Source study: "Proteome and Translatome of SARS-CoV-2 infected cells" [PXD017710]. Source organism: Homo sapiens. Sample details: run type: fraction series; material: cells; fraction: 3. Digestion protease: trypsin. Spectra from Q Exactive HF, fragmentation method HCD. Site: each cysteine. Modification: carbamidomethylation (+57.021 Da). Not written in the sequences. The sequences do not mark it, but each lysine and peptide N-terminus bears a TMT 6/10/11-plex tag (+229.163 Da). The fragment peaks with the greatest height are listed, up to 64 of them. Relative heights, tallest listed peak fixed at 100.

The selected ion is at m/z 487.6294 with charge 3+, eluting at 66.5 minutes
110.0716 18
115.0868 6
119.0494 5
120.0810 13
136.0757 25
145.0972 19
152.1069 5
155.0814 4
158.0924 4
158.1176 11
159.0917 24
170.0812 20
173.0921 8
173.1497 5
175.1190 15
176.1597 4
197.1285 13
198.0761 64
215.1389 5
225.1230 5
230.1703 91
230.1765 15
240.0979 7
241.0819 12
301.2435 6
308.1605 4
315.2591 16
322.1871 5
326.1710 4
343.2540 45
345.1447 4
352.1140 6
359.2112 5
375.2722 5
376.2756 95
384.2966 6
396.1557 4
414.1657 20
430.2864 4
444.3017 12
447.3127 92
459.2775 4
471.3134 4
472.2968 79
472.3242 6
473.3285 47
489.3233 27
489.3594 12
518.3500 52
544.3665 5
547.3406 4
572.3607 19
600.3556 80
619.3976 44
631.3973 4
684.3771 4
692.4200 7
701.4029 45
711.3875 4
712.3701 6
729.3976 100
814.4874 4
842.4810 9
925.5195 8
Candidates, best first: {"IEQELTAAK": "99%"}
Modified residues: only the fixed ones
Chemical formula: C59[13C]8H115N13[15N]2O20
Calculated monoisotopic mass: 1459.8652 Da
Matched intensity: 65%
Backbone bonds with an ion: 8 of 8
Protein's organism: Homo sapiens
Measured neutral mass: 1459.866 Da
Order not shown by the fragments: none
Fragment matches: 145.0972 is internal TA-CO, 155.0814 is internal TA-H2O, 173.0921 is internal TA, 197.1285 is internal LT-H2O, 215.1389 is internal LT, 230.1703 is tag ion, 315.2591 is a1, 343.2540 is b1, 376.2756 is y1, 430.2864 is y2-NH3, 444.3017 is a2, 447.3127 is y2, 472.2968 is b2, 518.3500 is y3, 572.3607 is a3, 600.3556 is b3, 619.3976 is y4, 701.4029 is a4, 711.3875 is b4-H2O, 712.3701 is b4-NH3, 729.3976 is b4, 814.4874 is a5, 842.4810 is b5, 925.5195 is b6-H2O